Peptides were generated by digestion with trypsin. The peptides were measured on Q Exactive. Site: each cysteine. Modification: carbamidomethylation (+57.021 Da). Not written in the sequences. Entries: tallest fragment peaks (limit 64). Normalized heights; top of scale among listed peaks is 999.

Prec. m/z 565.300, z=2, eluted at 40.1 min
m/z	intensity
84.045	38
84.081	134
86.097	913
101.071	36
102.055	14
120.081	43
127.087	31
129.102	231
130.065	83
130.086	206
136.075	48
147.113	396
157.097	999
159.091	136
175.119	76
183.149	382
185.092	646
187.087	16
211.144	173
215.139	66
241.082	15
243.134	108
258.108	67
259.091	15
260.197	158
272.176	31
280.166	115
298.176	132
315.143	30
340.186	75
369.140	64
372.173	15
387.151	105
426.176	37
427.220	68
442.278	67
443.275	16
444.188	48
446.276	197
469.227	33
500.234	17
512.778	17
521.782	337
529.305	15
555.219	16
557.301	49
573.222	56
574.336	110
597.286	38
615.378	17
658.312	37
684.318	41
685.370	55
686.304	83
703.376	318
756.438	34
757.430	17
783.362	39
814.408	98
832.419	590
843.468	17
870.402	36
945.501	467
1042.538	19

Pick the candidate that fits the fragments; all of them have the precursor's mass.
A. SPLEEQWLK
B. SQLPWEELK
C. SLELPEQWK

Selected: A, SPLEEQWLK. Matched ions (b and y): 13 for A, 5 for B and 3 for C.

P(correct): 99%
Labelled peaks: a2 at 157.097 | L/I immonium at 86.097 | b2 at 185.092 | y6 at 832.419 | y7 at 945.501 | y1 at 147.113 | int PL-CO at 183.149 | y8++ at 521.782 | y5 at 703.376 | y1-H2O at 129.102 | y1-NH3 at 130.086 | y3 at 446.276 | int PL at 211.144 | y2 at 260.197 | W immonium at 159.091 | K-NH3 immonium at 84.081 | b3 at 298.176 | b3-H2O at 280.166 | y4 at 574.336 | int LE at 243.134 | int EEQ at 387.151 | y6-H2O at 814.408 | int PLE at 340.186 | b4 at 427.220 | int EQ at 258.108 | int LE-CO at 215.139 | int EEQ-H2O at 369.140 | y5-H2O at 685.370 | int EQW at 444.188 | b6 at 684.318 | int PLEEQW at 783.362 | int PLEEQ at 597.286 | E-H2O immonium at 84.045 | int EQW-H2O at 426.176 | Q immonium at 101.071 | b7 at 870.402 | int PLEE at 469.227 | int QW at 315.143 | int LEEQ at 500.234 | y8-H2O++ at 512.778 | int EE-H2O at 241.082 | int EE at 259.091 | E immonium at 102.055